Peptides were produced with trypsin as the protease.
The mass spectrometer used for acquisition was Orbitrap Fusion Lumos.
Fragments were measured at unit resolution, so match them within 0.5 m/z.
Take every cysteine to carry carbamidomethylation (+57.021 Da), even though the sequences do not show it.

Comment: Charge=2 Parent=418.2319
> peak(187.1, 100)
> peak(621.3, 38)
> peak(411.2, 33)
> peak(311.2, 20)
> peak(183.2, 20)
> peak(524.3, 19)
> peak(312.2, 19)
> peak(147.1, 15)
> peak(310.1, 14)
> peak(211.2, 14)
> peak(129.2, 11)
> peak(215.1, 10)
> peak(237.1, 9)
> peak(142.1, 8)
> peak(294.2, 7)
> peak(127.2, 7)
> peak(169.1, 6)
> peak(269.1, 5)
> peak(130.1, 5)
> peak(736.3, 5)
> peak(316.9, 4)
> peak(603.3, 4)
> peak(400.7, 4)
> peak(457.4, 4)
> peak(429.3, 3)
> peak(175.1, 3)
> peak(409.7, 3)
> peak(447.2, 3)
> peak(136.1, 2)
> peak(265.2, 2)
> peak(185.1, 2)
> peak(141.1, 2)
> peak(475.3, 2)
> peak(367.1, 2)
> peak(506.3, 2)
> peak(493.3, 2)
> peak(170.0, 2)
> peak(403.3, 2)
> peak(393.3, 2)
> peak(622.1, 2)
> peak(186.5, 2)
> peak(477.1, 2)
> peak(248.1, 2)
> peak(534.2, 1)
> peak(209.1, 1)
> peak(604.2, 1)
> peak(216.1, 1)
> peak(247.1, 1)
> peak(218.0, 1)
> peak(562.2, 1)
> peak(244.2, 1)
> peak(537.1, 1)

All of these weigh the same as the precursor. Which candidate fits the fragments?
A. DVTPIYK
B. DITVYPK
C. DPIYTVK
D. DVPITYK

DVPITYK (D). Matched b and y ions per candidate: 5 for A, 4 for B, 2 for C and 8 for D.

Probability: 99%
Explained peaks:
| m/z | ion |
|---|---|
| 129.2 | y1-H2O+ |
| 136.1 | imm Y |
| 147.1 | y1+ |
| 187.1 | a2+ |
| 215.1 | b2+ |
| 294.2 | b3-H2O+ |
| 310.1 | y2+ |
| 311.2 | y5++ |
| 411.2 | y3+ |
| 506.3 | y4-H2O+ |
| 524.3 | y4+ |
| 603.3 | y5-H2O+ |
| 621.3 | y5+ |
| 622.1 | y5+ iso1 |